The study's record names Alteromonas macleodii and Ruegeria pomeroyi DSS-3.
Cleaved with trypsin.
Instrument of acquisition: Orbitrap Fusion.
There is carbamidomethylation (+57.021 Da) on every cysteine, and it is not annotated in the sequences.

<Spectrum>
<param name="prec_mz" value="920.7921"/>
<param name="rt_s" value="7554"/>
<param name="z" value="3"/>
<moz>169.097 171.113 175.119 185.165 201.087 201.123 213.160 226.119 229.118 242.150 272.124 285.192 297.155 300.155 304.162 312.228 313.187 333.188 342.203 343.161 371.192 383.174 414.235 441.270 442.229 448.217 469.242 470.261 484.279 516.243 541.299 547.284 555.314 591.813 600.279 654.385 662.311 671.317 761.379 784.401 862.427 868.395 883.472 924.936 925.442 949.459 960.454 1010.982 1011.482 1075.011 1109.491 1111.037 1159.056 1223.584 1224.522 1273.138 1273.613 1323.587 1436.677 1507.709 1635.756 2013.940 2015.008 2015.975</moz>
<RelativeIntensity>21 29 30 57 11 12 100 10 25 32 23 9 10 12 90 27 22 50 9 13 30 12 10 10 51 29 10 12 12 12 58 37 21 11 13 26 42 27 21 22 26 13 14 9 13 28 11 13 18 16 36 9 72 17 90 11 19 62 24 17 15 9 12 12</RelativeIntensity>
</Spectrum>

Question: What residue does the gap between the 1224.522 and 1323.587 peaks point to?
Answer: The gap is 99.065, which matches valine (V), residue mass 99.068.

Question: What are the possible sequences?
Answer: AVAAEVIPAMTAGAALVDCSTVDVDSAR
Estimated confidence: 99%
Close rivals: n/a

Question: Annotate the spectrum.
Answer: 169.097 = internal PA; 171.113 = b2; 175.119 = y1; 185.165 = internal VI-CO; 201.087 = internal AE; 201.123 = internal TV; 213.160 = internal VI; 229.118 = internal EV; 242.150 = b3; 272.124 = internal AAE; 285.192 = a4; 300.155 = internal AEV; 313.187 = b4; 333.188 = y3; 342.203 = internal EVI; 371.192 = internal VAAE; 414.235 = a5; 442.229 = b5; 448.217 = y4; 541.299 = b6; 547.284 = y5; 654.385 = b7; 662.311 = y6; 761.379 = y7; 862.427 = y8; 949.459 = y9; 1109.491 = y10; 1224.522 = y11; 1323.587 = y12; 1436.677 = y13; 1507.709 = y14; 1635.756 = y16

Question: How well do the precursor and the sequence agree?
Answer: By calculation the m/z is 920.7896, which means an error of +2.7 ppm.

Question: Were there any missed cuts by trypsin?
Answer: No missed sites.

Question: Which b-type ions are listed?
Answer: b2, b3, b4, b5, b6 and b7.

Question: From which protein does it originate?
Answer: 3-hydroxyisobutyrate dehydrogenase (mmsB-1, Q5LRB6, Ruegeria pomeroyi), residues 67 to 94.